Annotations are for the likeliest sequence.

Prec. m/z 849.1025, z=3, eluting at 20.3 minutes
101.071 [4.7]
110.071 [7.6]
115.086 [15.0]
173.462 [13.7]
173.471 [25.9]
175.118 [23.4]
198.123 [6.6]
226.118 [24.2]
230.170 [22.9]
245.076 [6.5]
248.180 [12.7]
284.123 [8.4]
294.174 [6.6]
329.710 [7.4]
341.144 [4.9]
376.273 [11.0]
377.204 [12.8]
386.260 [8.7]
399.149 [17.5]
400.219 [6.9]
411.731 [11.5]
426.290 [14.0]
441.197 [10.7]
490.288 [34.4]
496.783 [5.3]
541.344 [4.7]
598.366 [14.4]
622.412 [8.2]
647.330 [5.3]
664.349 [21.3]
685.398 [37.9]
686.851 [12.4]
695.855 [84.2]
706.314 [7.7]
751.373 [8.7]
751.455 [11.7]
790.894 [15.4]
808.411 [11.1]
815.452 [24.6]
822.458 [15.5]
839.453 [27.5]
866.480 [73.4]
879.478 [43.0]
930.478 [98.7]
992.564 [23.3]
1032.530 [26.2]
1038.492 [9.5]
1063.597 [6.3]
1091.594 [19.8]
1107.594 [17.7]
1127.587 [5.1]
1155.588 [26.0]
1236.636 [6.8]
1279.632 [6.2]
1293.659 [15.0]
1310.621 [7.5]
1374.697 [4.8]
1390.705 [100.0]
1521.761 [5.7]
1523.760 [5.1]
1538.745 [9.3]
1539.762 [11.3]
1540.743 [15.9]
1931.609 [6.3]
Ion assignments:
ion	m/z
y1	175.118
y5	541.344
y6	598.366
y7	685.398
y8	822.458
y8++	411.731
y9	879.478
y10	992.564
y10++	496.783
y11	1107.594
y12	1236.636
y13	1293.659
y13++	647.330
y14	1390.705
y14++	695.855
y16++	808.411
b1	377.204
b2	490.288
b5	815.452
b6	930.478
b8	1155.588
y14-H2O++	686.851
y15-NH3++	751.373
b2-CH4SO	426.290
b4-CH4SO	622.412
b5-CH4SO	751.455
b6-CH4SO	866.480
b8-CH4SO	1091.594
a8	1127.587
internal PQ-CO	198.123
internal PQ	226.118
internal ED	245.076
internal PGE	284.123
internal DPQ	341.144
internal PGED	399.149
internal PVED	441.197
imm(Q)	101.071
imm(H)	110.071
tag ion	230.170
Possible peptides:
1) [TMT6plex]-M[Oxidation]LPVEDPQPGEDLGHSGGPLVR, confident, 99%
Chemical formula: C107[13C]4H178N29[15N]O36S
Calculated monoisotopic mass: 2544.2845 Da
Mass error: +0.4 ppm
Bonds covered: 15 of 21
Observed mass: 2544.286 Da
Order not shown by the fragments: P3-E5, P7-Q8, G18-V21

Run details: Sample: Thermochaetoides thermophila. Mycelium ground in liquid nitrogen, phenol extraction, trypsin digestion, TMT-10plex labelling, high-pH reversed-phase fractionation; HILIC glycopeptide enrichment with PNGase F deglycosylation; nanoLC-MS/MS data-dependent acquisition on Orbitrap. Sample details: strain: CGMCC 3.17990; material: mycelium; medium: CCM medium; time: 3 days growth; temperature: 30, 50 and 55 °C mixed in one TMT set; fraction: 6. Protein cleavage by trypsin. Note that the data were acquired on Q Exactive Plus with HCD fragmentation.